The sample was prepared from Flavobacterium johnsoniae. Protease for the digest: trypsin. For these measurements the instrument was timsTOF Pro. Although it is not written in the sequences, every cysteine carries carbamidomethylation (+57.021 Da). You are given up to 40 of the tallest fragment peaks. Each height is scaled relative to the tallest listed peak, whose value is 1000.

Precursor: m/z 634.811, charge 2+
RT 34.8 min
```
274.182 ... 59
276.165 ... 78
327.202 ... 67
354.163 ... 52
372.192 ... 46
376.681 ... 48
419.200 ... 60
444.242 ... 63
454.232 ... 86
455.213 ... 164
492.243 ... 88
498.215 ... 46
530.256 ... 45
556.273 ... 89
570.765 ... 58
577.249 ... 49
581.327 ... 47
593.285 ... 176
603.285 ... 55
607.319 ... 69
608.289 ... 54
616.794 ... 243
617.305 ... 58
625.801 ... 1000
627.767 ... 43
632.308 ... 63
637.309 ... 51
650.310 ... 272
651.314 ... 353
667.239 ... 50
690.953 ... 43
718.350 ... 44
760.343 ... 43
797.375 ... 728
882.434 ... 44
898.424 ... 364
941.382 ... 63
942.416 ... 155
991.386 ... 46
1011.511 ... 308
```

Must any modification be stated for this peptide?
Modifications to report: none.

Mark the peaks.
{"y2": 276.165, "y4": 492.243, "y5": 593.285, "y6": 650.310, "y7": 797.375, "y8": 898.424, "y9": 1011.511, "y6-H2O": 632.308, "b3-NH3": 354.163, "b4-H2O": 454.232, "b4-NH3": 455.213, "b7-NH3": 760.343, "precursor-H2O(2+)": 625.801}

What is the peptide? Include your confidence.
QELTFGTSETR
Probability correct: 99%

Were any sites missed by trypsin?
Missed cleavages: none.